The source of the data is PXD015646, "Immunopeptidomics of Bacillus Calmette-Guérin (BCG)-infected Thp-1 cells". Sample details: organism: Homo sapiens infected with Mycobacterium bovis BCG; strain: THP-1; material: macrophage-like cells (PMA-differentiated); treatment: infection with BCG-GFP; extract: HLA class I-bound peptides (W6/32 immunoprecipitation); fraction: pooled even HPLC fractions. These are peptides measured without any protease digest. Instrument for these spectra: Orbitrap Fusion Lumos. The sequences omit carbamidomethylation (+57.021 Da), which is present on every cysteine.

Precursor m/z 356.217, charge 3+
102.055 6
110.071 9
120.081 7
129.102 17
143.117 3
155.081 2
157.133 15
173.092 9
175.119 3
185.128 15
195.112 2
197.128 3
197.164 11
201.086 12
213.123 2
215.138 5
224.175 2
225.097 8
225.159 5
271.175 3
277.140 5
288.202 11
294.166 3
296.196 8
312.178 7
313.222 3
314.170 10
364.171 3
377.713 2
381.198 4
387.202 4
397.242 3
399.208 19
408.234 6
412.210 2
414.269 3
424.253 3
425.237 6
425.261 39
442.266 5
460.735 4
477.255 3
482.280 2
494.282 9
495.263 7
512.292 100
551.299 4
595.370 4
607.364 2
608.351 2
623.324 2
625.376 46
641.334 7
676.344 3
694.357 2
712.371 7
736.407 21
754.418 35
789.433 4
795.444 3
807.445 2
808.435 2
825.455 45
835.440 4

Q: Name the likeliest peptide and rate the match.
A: KLAEISHRL
How sure: 0.99
Competing matches: none found

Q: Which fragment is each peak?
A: 288.202 -> y2; 425.261 -> y3; 512.292 -> y4; 625.376 -> y5; 754.418 -> y6; 377.713 -> y6++; 825.455 -> y7; 313.222 -> b3; 442.266 -> b4; 271.175 -> y2-NH3; 408.234 -> y3-NH3; 494.282 -> y4-H2O; 495.263 -> y4-NH3; 607.364 -> y5-H2O; 608.351 -> y5-NH3; 736.407 -> y6-H2O; 807.445 -> y7-H2O; 808.435 -> y7-NH3; 224.175 -> b2-H2O; 225.159 -> b2-NH3; 296.196 -> b3-NH3; 424.253 -> b4-H2O; 425.237 -> b4-NH3; 213.123 -> b4-NH3++; 414.269 -> a4; 157.133 -> internal LA-CO; 173.092 -> internal AE-CO; 185.128 -> internal LA; 201.086 -> internal AE; 225.097 -> internal SH; 294.166 -> internal HR; 314.170 -> internal LAE; 381.198 -> internal SHR; 102.055 -> imm. E; 110.071 -> imm. H